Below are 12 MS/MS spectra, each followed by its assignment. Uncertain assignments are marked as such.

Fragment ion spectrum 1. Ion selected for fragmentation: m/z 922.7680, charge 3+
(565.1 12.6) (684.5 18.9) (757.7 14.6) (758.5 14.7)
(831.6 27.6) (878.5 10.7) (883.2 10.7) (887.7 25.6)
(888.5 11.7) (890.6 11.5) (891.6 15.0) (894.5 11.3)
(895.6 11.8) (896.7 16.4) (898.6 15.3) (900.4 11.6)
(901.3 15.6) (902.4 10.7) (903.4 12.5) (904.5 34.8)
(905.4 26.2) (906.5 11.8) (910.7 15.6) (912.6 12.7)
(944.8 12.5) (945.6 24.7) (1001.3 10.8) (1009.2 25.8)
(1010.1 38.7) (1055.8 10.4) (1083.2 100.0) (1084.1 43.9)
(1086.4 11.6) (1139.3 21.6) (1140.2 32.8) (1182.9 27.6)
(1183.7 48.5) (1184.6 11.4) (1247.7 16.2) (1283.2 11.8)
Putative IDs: {"EAAESLFEN(+0.98)LFFSEDRYDLSAVGR": "55%", "EAAESLFENLFFSEDRYDLSAVGR with an M+1 precursor": "30%", "another sequence or form": "15%"}
Measured neutral mass: 2765.282 Da
Ions assigned, taking the likeliest candidate:
684.5 → y12^2
757.7 → y13^2
831.6 → y14^2
945.6 → y16^2
1010.1 → y17^2
1140.2 → y19^2
1183.7 → y20^2
1083.2 → b18^2

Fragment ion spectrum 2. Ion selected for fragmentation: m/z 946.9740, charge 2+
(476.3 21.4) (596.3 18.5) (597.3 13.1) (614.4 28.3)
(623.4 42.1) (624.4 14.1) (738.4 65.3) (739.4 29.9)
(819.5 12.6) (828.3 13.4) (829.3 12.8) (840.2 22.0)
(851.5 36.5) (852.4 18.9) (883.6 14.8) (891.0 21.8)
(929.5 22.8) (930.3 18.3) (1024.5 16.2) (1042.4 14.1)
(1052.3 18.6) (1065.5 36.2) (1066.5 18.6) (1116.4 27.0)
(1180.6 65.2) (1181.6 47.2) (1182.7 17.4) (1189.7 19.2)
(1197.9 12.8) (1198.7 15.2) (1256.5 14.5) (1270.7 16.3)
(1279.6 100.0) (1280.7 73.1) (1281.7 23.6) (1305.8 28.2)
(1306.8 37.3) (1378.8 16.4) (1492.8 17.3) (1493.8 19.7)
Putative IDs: {"LTNAN(+0.98)VVDDVIDFMLGR": "50%", "LTN(+0.98)ANVVDDVIDFMLGR": "45%"}
Localization is not certain.
Measured neutral mass: 1891.933 Da
Ions assigned, taking the likeliest candidate:
476.3 → y4
623.4 → y5
738.4 → y6
851.5 → y7
1065.5 → y9
1180.6 → y10
1279.6 → y11
1378.8 → y12
1493.8 → y13
840.2 → y15^2
614.4 → b6
1042.4 → b10
1270.7 → b12
596.3 → b6-H2O
1024.5 → b10-H2O
624.4 → y5 iso1
739.4 → y6 iso1
852.4 → y7 iso1
1066.5 → y9 iso1
1181.6 → y10 iso1
1280.7 → y11 iso1

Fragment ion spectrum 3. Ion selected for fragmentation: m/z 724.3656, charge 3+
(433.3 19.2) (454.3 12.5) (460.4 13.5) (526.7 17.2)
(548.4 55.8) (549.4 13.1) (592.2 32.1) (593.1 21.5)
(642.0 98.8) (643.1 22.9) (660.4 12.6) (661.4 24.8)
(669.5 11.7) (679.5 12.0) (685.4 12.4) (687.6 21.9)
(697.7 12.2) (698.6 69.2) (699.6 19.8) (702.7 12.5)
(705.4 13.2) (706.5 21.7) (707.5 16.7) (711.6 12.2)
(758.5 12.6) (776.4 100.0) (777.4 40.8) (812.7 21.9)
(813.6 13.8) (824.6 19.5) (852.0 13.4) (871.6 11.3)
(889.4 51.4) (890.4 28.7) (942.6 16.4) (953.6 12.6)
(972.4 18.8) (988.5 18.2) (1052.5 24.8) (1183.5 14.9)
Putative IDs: {"(+42.01)-VVNVGDVVEVMVLDIDEER": "65%", "another sequence or form": "35%"}
Measured neutral mass: 2170.075 Da
Ions assigned:
433.3 → y3
548.4 → y4
661.4 → y5
776.4 → y6
889.4 → y7
988.5 → y8
454.3 → b4
824.6 → b8
953.6 → b9
1052.5 → b10
592.2 → b11^2
642.0 → b12^2
698.6 → b13^2
812.7 → b15^2
549.4 → y4 iso1
777.4 → y6 iso1
890.4 → y7 iso1

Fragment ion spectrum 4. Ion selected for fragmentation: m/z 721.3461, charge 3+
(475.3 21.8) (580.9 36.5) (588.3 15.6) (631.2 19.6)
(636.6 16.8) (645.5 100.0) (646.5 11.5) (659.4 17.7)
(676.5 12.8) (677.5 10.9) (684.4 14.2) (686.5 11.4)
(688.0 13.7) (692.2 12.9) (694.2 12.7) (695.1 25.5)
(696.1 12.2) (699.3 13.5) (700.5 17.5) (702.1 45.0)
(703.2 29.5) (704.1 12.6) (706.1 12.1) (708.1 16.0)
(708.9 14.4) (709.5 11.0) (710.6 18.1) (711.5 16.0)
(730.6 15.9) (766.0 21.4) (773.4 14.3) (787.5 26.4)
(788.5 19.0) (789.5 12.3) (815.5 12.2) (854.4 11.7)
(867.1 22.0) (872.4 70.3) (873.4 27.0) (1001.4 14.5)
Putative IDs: {"ATDDEVAAVEPLYQALNEGR with an M+1 precursor": "95%"}
Monoisotopic mass: 2160.0335 Da | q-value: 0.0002 | Measured neutral mass: 2161.016 Da (M+1 peak)
Ions assigned:
475.3 → y4
588.3 → y5
659.4 → y6
580.9 → y10^2
645.5 → y11^2
695.1 → y12^2
730.6 → y13^2
766.0 → y14^2
815.5 → y15^2
631.2 → b6
702.1 → b7
773.4 → b8
872.4 → b9
1001.4 → b10
688.0 → b13^2
854.4 → b9-H2O
787.5 → y7 or b15^2
873.4 → b9 iso1

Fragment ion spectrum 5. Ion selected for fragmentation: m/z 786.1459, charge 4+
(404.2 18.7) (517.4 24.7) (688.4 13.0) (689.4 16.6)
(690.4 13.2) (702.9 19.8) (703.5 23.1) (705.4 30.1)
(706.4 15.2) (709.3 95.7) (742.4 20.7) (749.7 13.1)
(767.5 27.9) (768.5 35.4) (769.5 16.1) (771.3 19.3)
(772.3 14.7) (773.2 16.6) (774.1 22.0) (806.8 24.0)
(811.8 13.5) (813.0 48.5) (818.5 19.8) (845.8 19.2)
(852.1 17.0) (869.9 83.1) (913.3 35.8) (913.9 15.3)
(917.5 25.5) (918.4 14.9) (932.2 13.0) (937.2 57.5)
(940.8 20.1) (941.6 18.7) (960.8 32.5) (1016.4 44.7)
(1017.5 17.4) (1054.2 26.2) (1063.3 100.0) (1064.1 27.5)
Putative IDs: {"C(+57.02)NVAFLPDVPFPDTLHLESDLATALAASR with an M+1 precursor": "85%", "another sequence or form": "15%"}
Monoisotopic mass: 3139.5648 Da | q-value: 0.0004 | Measured neutral mass: 3140.554 Da (M+1 peak)
Ions assigned:
404.2 → y4
517.4 → y5
689.4 → y7
1063.3 → y20^2
709.3 → y20^3
813.0 → y23^3
705.4 → b6
917.5 → b8
1016.4 → b9
688.4 → b6-NH3
742.4 → y21^3 or y8-H2O
706.4 → b6 iso1
918.4 → b8 iso1
1017.5 → b9 iso1

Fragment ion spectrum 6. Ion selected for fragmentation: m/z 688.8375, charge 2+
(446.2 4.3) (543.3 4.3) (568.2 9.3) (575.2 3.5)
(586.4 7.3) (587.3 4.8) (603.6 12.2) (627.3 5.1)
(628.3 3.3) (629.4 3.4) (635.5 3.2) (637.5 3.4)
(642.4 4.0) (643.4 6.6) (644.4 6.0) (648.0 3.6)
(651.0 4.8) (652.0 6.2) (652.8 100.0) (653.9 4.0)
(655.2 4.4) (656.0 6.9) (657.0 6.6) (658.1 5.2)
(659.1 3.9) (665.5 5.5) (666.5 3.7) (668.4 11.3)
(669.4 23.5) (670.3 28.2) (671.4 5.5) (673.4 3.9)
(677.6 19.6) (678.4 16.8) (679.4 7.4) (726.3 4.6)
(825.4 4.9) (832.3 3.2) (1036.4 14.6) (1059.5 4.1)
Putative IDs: {"AVAVGM(+15.99)QQ(+0.98)ADTLR": "50%", "AVAVGM(+15.99)Q(+0.98)QADTLR": "10%", "another sequence or form": "40%"}
Localization is not certain.
Measured neutral mass: 1375.660 Da
Ions assigned, taking the likeliest candidate:
575.2 → y5
832.3 → y7
1036.4 → y9
568.2 → y10^2
603.6 → y11^2
673.4 → b7
655.2 → b7-H2O

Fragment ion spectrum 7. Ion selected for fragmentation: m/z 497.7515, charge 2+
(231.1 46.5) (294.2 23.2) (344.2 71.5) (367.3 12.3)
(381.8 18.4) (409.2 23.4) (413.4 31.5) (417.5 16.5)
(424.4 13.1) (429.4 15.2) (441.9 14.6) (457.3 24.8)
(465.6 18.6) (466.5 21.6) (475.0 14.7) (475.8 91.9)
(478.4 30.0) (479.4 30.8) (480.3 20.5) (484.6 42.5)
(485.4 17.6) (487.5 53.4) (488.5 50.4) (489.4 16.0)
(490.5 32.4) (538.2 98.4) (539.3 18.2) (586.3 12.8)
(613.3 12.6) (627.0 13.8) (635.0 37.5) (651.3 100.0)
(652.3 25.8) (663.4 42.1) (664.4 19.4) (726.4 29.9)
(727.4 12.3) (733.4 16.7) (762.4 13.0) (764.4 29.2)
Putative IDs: {"(+26.02)-FGLLEM(+15.99)SR": "80%", "another sequence or form": "20%"}
Measured neutral mass: 993.488 Da
Ions assigned:
409.2 → y3
538.2 → y4
651.3 → y5
764.4 → y6
231.1 → b2
344.2 → b3
457.3 → b4
586.3 → b5
733.4 → b6
539.3 → y4 iso1
652.3 → y5 iso1

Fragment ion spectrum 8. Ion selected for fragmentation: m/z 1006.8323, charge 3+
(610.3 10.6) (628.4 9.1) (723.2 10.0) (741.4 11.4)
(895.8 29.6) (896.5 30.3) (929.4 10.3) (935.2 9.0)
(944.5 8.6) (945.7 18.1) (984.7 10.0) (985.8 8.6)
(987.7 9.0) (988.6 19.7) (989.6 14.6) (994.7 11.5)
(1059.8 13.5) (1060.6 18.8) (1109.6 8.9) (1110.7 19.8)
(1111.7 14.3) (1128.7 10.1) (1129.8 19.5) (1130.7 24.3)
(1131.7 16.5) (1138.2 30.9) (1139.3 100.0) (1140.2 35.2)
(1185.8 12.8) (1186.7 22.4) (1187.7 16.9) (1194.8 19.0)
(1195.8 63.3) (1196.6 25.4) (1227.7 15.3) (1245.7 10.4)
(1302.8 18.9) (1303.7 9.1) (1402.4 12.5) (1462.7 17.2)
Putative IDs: {"TLAQDVLGTTQVPYGEETFDFGKPFEK with an M+1 precursor": "90%"}
Monoisotopic mass: 3016.4706 Da | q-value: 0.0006 | Measured neutral mass: 3017.475 Da (M+1 peak)
Ions assigned:
895.8 → y15^2
945.7 → y16^2
1059.8 → y18^2
1139.3 → y20^2
1195.8 → y21^2
1302.8 → y23^2
1402.4 → y25^2
935.2 → y25^3
628.4 → b6
741.4 → b7
1128.7 → b11
1227.7 → b12
1185.8 → b22^2
1186.7 → y21-H2O^2
610.3 → b6-H2O
1110.7 → y19^2 or b11-H2O

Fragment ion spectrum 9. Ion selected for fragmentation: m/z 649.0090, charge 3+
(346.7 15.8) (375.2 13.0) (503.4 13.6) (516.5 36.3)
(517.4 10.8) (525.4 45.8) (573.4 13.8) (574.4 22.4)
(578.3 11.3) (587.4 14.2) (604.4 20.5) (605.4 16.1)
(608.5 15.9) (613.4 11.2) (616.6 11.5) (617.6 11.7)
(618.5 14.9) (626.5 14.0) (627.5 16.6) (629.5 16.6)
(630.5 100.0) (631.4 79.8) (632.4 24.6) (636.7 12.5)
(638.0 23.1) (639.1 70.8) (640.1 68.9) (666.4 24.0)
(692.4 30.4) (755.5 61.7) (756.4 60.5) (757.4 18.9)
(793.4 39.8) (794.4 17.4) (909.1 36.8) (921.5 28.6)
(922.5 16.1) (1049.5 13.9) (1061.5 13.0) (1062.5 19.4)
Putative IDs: {"KGSSLQQ(+0.98)GFQKPAQAVNR": "35%", "KGSSLQ(+0.98)QGFQKPAQAVNR": "25%", "KGSSLQQGFQ(+0.98)KPAQAVNR": "20%", "another sequence or form": "20%"}
Localization is not certain.
Measured neutral mass: 1944.005 Da
Ions assigned, taking the likeliest candidate:
587.4 → y5
755.5 → y7
608.5 → y11^2
793.4 → y14^2
909.1 → y17^2
1062.5 → b10

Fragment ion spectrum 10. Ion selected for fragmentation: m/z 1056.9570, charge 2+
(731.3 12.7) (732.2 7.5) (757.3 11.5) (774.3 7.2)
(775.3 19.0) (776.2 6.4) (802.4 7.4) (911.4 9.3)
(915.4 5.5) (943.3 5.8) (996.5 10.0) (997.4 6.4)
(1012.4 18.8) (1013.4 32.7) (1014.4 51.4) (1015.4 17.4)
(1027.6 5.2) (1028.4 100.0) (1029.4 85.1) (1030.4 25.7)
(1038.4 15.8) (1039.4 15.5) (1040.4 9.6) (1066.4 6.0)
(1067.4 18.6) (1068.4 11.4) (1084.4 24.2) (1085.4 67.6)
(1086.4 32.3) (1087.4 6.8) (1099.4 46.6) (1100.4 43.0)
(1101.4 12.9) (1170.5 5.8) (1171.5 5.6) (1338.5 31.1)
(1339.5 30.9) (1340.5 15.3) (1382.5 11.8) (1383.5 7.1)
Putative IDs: {"EATEQ(+0.98)SQPAAAPEAPASEQAE": "50%", "EATEQSQ(+0.98)PAAAPEAPASEQAE": "35%", "another sequence or form": "15%"}
Localization is not certain.
Measured neutral mass: 2111.899 Da
Ions assigned, taking the likeliest candidate:
731.3 → y7
802.4 → y8
1028.4 → y10
1099.4 → y11
1170.5 → y12
1338.5 → y14
775.3 → b7
943.3 → b9
1014.4 → b10
1085.4 → b11
1382.5 → b14
757.3 → b7-H2O
1067.4 → b11-H2O
915.4 → a9
732.2 → y7 iso1
776.2 → b7 iso1
1015.4 → b10 iso1
1068.4 → b11-H2O iso1
1086.4 → b11 iso1
1339.5 → y14 iso1
1383.5 → b14 iso1

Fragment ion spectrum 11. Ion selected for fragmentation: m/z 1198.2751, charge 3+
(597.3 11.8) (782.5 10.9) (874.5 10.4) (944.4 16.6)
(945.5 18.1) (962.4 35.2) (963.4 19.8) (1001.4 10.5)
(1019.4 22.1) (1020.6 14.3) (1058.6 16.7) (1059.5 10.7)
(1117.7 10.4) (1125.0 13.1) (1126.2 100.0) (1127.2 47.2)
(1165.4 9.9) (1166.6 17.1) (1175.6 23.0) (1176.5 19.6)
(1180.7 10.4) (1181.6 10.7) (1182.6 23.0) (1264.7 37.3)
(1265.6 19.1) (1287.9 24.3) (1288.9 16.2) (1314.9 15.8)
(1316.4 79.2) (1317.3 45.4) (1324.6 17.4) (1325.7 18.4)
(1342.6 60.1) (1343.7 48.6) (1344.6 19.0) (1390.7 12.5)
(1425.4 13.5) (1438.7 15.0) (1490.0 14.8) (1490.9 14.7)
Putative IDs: {"ASQNTIEAFGPLLPEFLGGSADLAPSNLTLW(+3.99)SGSK": "35%", "another sequence or form": "65%"}
Measured neutral mass: 3591.803 Da
Ions assigned:
1264.7 → y12
1126.2 → y22^2
1182.6 → y23^2
1287.9 → y25^2
1316.4 → y26^2
1425.4 → y28^2
1490.0 → y29^2
962.4 → b9
1019.4 → b10
1342.6 → b13
1165.4 → b23^2
1175.6 → y11-H2O
944.4 → b9-H2O
945.5 → b9-NH3
1001.4 → b10-H2O
1324.6 → b13-H2O
1325.7 → b13-NH3
597.3 → b6-H2O or y11^2
782.5 → y7 or y15^2
963.4 → b9 iso1
1020.6 → b10 iso1
1176.5 → y11-H2O iso1
1265.6 → y12 iso1
1343.7 → b13 iso1

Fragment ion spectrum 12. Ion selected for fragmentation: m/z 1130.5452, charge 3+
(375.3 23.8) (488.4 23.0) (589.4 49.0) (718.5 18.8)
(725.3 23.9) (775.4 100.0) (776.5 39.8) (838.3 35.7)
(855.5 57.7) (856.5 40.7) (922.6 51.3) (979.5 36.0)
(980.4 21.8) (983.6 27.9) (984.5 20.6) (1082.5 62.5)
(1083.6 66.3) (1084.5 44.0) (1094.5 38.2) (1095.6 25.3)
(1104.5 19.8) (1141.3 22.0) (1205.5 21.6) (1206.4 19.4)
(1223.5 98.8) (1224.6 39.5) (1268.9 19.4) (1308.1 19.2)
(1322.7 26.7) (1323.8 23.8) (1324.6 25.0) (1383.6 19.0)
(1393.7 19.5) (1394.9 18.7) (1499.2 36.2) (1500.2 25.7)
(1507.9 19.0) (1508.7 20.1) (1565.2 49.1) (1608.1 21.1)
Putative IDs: {"NAQGELEIQVGDEVDVALDAVEDGFGETLLSR with an M+1 precursor": "50%", "N(+0.98)AQGELEIQVGDEVDVALDAVEDGFGETLLSR": "10%", "N(+0.98)AQGEIEIQVGDEVDVALDAVEDGFGETLLSR": "10%", "NAQGELEIQ(+0.98)VGDEVDVALDAVEDGFGETLLSR": "5%", "another sequence or form": "25%"}
Measured neutral mass: 3388.614 Da (M+1 peak)
Ions assigned, taking the likeliest candidate:
375.3 → y3
488.4 → y4
589.4 → y5
718.5 → y6
775.4 → y7
922.6 → y8
979.5 → y9
1094.5 → y10
1223.5 → y11
1322.7 → y12
1393.7 → y13
1508.7 → y14
1324.6 → y25^2
855.5 → b8
983.6 → b9
1082.5 → b10
1383.6 → b13
1083.6 → b21^2
1308.1 → b25^2
1507.9 → b29^2
1608.1 → b31^2
725.3 → b7-NH3
1205.5 → b23^2 or y11-H2O
776.5 → y7 iso1
856.5 → b8 iso1
980.4 → y9 iso1
984.5 → b9 iso1
1095.6 → y10 iso1
1224.6 → y11 iso1
1323.8 → y12 iso1

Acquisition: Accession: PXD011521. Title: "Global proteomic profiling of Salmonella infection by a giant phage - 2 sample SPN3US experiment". Cells pelleted and boiled in SDS buffer; SDS-PAGE with six gel slices per lane; TCEP reduction, iodoacetamide alkylation, trypsin digestion; label-free HPLC-ESI-MS/MS on an LTQ Orbitrap Velos Pro. Protease used: trypsin. Measured on LTQ Orbitrap Velos. Expect fragment mass errors of up to 0.5 m/z.